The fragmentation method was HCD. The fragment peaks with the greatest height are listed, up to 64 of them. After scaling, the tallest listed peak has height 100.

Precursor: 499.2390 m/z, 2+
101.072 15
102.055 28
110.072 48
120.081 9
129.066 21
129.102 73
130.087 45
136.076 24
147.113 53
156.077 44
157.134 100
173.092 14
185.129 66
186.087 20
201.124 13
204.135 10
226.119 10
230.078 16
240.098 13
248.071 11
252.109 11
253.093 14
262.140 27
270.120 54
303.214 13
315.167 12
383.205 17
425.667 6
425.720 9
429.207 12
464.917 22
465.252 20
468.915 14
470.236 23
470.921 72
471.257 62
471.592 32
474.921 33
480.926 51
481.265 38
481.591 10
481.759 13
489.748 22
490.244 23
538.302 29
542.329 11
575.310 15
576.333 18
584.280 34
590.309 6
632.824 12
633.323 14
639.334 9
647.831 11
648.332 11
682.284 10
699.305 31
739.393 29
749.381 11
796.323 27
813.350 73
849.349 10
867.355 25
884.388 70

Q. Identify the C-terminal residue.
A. It is histidine (H).

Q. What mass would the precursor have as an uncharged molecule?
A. 996.463 Da, found by subtracting 1.00728 from the m/z and multiplying the difference by 2.

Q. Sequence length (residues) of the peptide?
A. Peptide length = 9 residues.

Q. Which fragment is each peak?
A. 156.077 is y1, 270.120 is y2, 383.205 is y3, 470.236 is y4, 584.280 is y5, 699.305 is y6, 813.350 is y7, 884.388 is y8, 185.129 is b2, 252.109 is y2-H2O, 253.093 is y2-NH3, 682.284 is y6-NH3, 796.323 is y7-NH3, 867.355 is y8-NH3, 157.134 is a2, 315.167 is int NSL, 429.207 is int NSLN, 110.072 is immonium H

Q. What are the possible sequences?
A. IANDNSLNH (high)

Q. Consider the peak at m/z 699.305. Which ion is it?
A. It is y6 at m/z 699.305: the last 6 residues (DNSLNH), charge 1+.

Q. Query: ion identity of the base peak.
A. The peak at m/z 157.134 is a2: the first 2 residues (IA), charge 1+, minus CO.

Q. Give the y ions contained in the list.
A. y1, y2, y3, y4, y5, y6, y7 and y8.

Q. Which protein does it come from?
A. Aspartate aminotransferase, cytoplasmic (GOT1, P17174), residues 61 to 69.